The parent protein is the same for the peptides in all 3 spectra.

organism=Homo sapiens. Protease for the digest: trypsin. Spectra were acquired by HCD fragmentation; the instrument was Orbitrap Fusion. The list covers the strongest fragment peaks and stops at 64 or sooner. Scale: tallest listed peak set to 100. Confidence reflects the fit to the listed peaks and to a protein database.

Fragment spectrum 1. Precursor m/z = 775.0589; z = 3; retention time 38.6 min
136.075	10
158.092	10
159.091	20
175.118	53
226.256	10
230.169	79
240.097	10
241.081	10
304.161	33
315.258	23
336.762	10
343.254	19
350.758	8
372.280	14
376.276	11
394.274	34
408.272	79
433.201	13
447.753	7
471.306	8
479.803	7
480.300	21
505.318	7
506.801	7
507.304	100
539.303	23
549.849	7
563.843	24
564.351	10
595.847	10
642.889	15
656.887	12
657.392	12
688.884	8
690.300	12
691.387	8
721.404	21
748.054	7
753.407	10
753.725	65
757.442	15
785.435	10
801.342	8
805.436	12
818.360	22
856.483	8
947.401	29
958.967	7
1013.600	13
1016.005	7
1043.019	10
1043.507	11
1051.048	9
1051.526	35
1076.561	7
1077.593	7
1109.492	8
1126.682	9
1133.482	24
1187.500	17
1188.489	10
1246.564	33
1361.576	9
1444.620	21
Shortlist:
- [+229.1629]-IK[+229.1629]DM[+15.9949]DLWEQQEEER, probability 0.99
Ions assigned: 175.118 y1 +R, 304.161 y2 +E, 433.201 y3 +E, 690.300 y5 +QE, 818.360 y6 +Q, 947.401 y7 +E, 1133.482 y8 +W, 1246.564 y9 +L, 343.254 b1 +[+229.1629]-I, 350.758 b2²⁺ +K[+229.1629], 408.272 b3²⁺ +D, 1077.593 b5 +M[+15.9949]D, 539.303 b5²⁺, 595.847 b6²⁺ +L, 688.884 b7²⁺ +W, 753.407 b8²⁺ +E, 158.092 y1-NH3, 801.342 y6-NH3, 1444.620 y11-CH4SO, 1013.600 b5-CH4SO, 1126.682 b6-CH4SO, 315.258 a1, 753.725 precursor-CH4SO³⁺, 159.091 immonium W, 230.169 tag ion

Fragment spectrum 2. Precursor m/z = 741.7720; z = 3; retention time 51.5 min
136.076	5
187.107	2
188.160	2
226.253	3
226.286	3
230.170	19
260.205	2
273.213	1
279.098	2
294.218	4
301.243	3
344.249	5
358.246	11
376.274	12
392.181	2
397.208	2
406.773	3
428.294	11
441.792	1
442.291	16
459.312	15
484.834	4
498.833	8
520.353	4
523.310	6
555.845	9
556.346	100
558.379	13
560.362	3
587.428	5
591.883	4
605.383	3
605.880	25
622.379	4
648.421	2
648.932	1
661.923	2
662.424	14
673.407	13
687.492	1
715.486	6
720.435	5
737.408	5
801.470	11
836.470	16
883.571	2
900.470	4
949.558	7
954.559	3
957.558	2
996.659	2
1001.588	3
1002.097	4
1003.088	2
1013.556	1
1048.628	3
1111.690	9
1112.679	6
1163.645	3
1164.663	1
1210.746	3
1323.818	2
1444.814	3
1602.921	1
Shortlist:
- [+229.1629]-K[+229.1629]QPALDVLYDVM[+15.9949]K[+229.1629], probability 0.99
Ions assigned: 376.274 y1 +K[+229.1629], 523.310 y2 +M[+15.9949], 622.379 y3 +V, 737.408 y4 +D, 900.470 y5 +Y, 1013.556 y6 +L, 587.428 b1 +[+229.1629]-K[+229.1629], 294.218 b1²⁺, 715.486 b2 +Q, 358.246 b2²⁺, 406.773 b3²⁺ +P, 883.571 b4 +A, 442.291 b4²⁺, 996.659 b5 +L, 498.833 b5²⁺, 1111.690 b6 +D, 556.346 b6²⁺, 1210.746 b7 +V, 605.880 b7²⁺, 662.424 b8²⁺ +L, 801.470 b10²⁺ +YD, 459.312 y2-CH4SO, 558.379 y3-CH4SO, 673.407 y4-CH4SO, 836.470 y5-CH4SO, 949.558 y6-CH4SO, 1048.628 y7-CH4SO, 1163.645 y8-CH4SO, 1444.814 y11-CH4SO, 687.492 a2, 720.435 precursor-CH4SO³⁺, 279.098 int. YD, 392.181 int. LYD, 397.208 int. PALD, 136.076 immonium Y, 230.170 tag ion

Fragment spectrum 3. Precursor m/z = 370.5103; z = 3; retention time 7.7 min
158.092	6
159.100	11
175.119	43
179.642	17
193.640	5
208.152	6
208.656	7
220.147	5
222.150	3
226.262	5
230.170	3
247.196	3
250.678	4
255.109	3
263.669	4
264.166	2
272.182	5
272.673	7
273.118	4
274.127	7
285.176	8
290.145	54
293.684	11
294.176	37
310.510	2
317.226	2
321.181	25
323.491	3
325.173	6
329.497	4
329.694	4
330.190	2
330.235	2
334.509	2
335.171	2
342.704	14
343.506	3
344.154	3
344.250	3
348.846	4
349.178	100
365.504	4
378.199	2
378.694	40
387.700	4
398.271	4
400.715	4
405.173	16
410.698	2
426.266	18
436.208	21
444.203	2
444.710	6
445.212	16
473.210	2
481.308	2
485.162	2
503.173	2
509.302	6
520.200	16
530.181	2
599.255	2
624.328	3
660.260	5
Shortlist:
- [+229.1629]-RGM[+15.9949]DDDR, probability 0.99
Ions assigned: 175.119 y1 +R, 290.145 y2 +D, 405.173 y3 +D, 520.200 y4 +D, 193.640 b1²⁺ +[+229.1629]-R, 222.150 b2²⁺ +G, 410.698 b5²⁺ +M[+15.9949]DD, 158.092 y1-NH3, 273.118 y2-NH3, 503.173 y4-NH3, 660.260 y6-CH4SO, 426.266 b2-NH3, 349.178 precursor-CH4SO³⁺, 230.170 tag ion

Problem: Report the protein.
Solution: Eukaryotic translation initiation factor 3 subunit A (EIF3A, Q14152).

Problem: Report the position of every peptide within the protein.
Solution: KQPALDVLYDVMK (24-36), IKDMDLWEQQEEER (719-732), RGMDDDR (960-966).

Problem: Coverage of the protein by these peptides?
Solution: Covered residues: 34/1382 (2%).